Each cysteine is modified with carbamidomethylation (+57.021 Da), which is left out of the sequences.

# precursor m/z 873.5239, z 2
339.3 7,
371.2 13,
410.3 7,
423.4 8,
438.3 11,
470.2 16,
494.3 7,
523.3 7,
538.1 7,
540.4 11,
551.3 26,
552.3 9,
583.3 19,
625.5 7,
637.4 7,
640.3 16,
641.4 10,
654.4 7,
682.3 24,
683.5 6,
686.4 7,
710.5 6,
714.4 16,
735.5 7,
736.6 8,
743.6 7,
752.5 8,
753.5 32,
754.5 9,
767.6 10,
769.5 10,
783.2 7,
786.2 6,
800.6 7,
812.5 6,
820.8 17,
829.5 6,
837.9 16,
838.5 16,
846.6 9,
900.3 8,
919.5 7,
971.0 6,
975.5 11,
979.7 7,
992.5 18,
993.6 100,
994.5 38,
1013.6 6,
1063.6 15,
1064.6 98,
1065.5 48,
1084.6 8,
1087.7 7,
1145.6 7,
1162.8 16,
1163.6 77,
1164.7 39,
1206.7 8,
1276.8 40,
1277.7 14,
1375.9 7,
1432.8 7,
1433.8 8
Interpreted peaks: 540.4 = y4; 710.5 = y6; 767.6 = y7; 993.6 = y9; 1064.6 = y10; 1163.6 = y11; 1276.8 = y12; 1375.9 = y13; 752.5 = y14(2+); 371.2 = b3; 470.2 = b4; 583.3 = b5; 682.3 = b6; 753.5 = b7; 1206.7 = b12; 1432.8 = b14; 410.3 = y3-NH3; 523.3 = y4-NH3; 846.6 = y8-H2O; 975.5 = y9-H2O; 1145.6 = y11-H2O; 735.5 = b7-H2O; 654.4 = a6; 683.5 = b6 isotope; 754.5 = b7 isotope; 994.5 = y9 isotope; 1065.5 = y10 isotope; 1164.7 = y11 isotope; 1277.7 = y12 isotope
Candidate peptides:
1) IEQVIVAEPGAVLLYK[Label:2H(4)] (0.98)
Modified residues: a SILAC label on K16
Molecular formula: C82H132[2H]4N18O23
Explained intensity: 66%
Backbone bonds with an ion: 10 of 15
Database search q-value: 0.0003
Neutral mass: 1745.033 Da

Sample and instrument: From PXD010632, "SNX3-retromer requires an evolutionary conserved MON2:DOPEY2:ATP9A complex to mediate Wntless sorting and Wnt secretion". Sample: Homo sapiens. The sample: strain: RPE-1; material: cell lysate; extract: GFP nanotrap immunoprecipitation; silac channels: GFP (light), GFP-SNX3 (medium), GFP-SNX12 (heavy). The proteins had been digested by trypsin. MS/MS on LTQ Orbitrap Velos, fragmentation by CID. Expect fragment mass errors of up to 0.5 m/z.